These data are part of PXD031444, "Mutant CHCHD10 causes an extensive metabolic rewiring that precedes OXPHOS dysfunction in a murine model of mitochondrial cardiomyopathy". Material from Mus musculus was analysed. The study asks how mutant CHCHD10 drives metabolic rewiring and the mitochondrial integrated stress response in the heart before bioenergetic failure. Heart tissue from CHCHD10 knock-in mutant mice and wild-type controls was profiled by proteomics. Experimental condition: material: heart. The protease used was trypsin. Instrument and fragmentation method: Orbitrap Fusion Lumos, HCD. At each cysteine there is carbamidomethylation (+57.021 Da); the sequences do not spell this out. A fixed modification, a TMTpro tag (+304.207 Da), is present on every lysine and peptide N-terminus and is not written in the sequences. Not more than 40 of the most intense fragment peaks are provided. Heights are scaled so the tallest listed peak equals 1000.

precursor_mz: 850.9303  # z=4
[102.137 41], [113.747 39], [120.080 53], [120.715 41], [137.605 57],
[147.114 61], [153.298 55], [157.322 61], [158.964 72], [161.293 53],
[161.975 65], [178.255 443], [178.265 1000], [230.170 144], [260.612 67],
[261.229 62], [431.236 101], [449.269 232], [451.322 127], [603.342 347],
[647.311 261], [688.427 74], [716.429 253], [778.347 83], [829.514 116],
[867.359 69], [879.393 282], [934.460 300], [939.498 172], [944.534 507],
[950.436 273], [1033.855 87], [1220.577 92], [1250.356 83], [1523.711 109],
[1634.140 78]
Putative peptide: GSPGLLDPCEKDPFDTLATMTDQQR
How sure: 90%
Modified residues: only the fixed ones
Formula: C133[13C]14H236N34[15N]4O49S2
Calculated mass: 3399.6936 Da
Error: -0.4 ppm
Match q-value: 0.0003
What each peak is:
[102.137 41] ?, [113.747 39] ?, [120.080 53] imm(F), [120.715 41] ?, [137.605 57] ?,
[147.114 61] ?, [153.298 55] ?, [157.322 61] ?, [158.964 72] ?, [161.293 53] ?,
[161.975 65] ?, [178.255 443] ?, [178.265 1000] ?, [230.170 144] ?, [260.612 67] ?,
[261.229 62] ?, [431.236 101] y_3, [449.269 232] b_2, [451.322 127] ?, [603.342 347] b_4,
[647.311 261] y_5, [688.427 74] a_5, [716.429 253] b_5, [778.347 83] y_6, [829.514 116] b_6,
[867.359 69] ?, [879.393 282] y_7, [934.460 300] PCEKD internal, [939.498 172] b_12(2+), [944.534 507] b_7,
[950.436 273] y_8, [1033.855 87] ?, [1220.577 92] y_18-NH3(2+), [1250.356 83] ?, [1523.711 109] y_13,
[1634.140 78] ?